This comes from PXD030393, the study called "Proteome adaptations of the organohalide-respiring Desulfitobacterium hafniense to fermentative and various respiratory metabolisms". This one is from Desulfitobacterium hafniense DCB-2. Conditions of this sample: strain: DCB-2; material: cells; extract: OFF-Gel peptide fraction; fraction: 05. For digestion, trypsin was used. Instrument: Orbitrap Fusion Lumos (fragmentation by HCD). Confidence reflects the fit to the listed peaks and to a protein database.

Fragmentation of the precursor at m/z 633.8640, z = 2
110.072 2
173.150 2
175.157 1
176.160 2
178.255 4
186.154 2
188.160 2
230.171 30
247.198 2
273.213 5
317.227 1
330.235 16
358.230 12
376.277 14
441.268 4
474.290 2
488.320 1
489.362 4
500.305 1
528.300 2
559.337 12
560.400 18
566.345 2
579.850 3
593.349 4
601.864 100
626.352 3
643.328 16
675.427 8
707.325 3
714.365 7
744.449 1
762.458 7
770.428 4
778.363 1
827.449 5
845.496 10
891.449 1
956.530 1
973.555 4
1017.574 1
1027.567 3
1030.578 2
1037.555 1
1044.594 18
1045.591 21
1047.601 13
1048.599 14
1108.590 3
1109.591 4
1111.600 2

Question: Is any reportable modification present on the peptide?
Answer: Affirmative: a TMT 6/10/11-plex tag on the N-terminus, oxidation on M2 and a TMT 6/10/11-plex tag on K7.

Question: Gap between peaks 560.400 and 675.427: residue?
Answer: Taking the difference yields 115.027, in agreement with aspartate (D), residue mass 115.027.

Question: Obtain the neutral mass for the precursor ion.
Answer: Using (m/z − 1.00728) × 2, the mass is 1265.713 Da.

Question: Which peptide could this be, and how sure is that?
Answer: (tmt)-QM(ox)SDALK(tmt) (confident)

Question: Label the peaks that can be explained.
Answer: 376.277: y1; 489.362: y2; 560.400: y3; 675.427: y4; 762.458: y5; 358.230: b1; 707.325: b4; 778.363: b5; 891.449: b6; 744.449: y5-H2O; 845.496: y6-CH4SO; 441.268: b2-CH4SO; 528.300: b3-CH4SO; 643.328: b4-CH4SO; 714.365: b5-CH4SO; 827.449: b6-CH4SO; 330.235: a1; 601.864: precursor-CH4SO²⁺; 230.171: whole tag

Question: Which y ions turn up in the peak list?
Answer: y1, y2, y3, y4 and y5.

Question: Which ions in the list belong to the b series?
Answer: b1, b4, b5 and b6.

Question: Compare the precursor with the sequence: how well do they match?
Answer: The error is +6.3 ppm, given a calculated m/z of 633.8600.

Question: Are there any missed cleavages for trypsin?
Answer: No.